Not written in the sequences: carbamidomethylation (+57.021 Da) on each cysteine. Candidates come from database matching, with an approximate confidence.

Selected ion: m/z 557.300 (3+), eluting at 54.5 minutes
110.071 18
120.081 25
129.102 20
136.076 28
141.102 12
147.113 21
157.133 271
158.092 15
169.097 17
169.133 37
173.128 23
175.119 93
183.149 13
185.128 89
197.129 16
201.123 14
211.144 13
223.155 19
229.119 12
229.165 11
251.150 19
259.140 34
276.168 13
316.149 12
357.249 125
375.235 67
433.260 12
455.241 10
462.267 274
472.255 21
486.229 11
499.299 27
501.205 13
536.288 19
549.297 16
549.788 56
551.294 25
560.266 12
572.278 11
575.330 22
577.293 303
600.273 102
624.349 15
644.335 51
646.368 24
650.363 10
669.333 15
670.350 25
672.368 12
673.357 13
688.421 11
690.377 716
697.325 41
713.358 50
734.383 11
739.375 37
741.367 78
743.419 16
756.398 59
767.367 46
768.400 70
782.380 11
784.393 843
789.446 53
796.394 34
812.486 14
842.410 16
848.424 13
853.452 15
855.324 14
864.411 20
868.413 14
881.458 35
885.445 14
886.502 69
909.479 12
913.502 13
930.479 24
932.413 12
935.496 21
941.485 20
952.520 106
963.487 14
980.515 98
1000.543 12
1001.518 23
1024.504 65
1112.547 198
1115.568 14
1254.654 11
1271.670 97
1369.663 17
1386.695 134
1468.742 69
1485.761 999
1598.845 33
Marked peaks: a2 = 157.133, y1-NH3 = 158.092, int(PV-CO) = 169.133, int(VT-CO) = 173.128, y1 = 175.119, b2 = 185.128, int(PV) = 197.129, int(VT) = 201.123, int(ID) = 229.119, y2-NH3 = 259.140, y2 = 276.168, int(IDS) = 316.149, y3 = 375.235, y4 = 462.267, int(VDRD) = 486.229, int(DRDN) = 501.205, p-H2O+++ = 551.294, y5-NH3 = 560.266, y5 = 577.293, b6 = 670.350, y6-H2O = 672.368, y6-NH3 = 673.357, y6 = 690.377, y13-H2O++ = 734.383, a7 = 756.398, b7-NH3 = 767.367, b7 = 784.393, y7 = 789.446, y8 = 886.502, a9 = 952.520, b9-NH3 = 963.487, b9 = 980.515, y9 = 1000.543, y10 = 1115.568, y11 = 1271.670, y12-NH3 = 1369.663, y12 = 1386.695, y13-NH3 = 1468.742, y13 = 1485.761, y14 = 1598.845
Likeliest peptide: AIVDRDNPVIDSVTR (confidence 99%)
Molecular formula: C70H120N22O25
Calculated mass: 1668.8795 Da
Share of listed intensity explained: 74%
Bond coverage: 14 of 14
Observed mass: 1668.878 Da
Residues the ladder does not order: none

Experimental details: The proteins were cleaved with trypsin. The mass spectrometer was Orbitrap Exploris 480.